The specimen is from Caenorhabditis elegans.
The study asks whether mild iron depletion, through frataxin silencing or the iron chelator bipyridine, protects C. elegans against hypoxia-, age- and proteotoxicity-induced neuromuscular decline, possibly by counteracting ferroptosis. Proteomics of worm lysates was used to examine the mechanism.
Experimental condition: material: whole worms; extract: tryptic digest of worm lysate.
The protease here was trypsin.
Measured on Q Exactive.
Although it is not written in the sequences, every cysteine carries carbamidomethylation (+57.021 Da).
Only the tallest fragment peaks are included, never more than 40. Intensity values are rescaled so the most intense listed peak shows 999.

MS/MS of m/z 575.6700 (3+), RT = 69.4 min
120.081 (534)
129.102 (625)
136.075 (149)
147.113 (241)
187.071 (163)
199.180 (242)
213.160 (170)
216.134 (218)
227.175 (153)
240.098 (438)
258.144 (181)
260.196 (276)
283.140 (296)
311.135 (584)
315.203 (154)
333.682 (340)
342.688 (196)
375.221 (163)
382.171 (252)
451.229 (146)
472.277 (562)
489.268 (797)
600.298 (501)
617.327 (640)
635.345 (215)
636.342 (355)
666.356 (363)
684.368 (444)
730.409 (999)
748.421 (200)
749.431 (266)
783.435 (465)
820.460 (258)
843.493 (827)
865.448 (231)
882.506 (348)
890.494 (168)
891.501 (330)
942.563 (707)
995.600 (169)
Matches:
* SKVPANSVVLLQGGVEK: 99%
Precursor mass error: +2.9 ppm; Matched intensity: 63%; Cleavages seen: 10 of 16; Neutral mass: 1723.988 Da
Ions assigned: y1-H2O 129.102, y1 147.113, internal LL-CO 199.180, internal VL 213.160, b2 216.134, internal LL 227.175, y2-H2O 258.144, internal PAN 283.140, b3 315.203, b7-H2O 2+ 333.682, b7 2+ 342.688, y3 375.221, y5 489.268, y6-NH3 600.298, y6 617.327, b7-H2O 666.356, b7 684.368, y7 730.409, b8 783.435, y8 843.493, b9 882.506, y9 942.563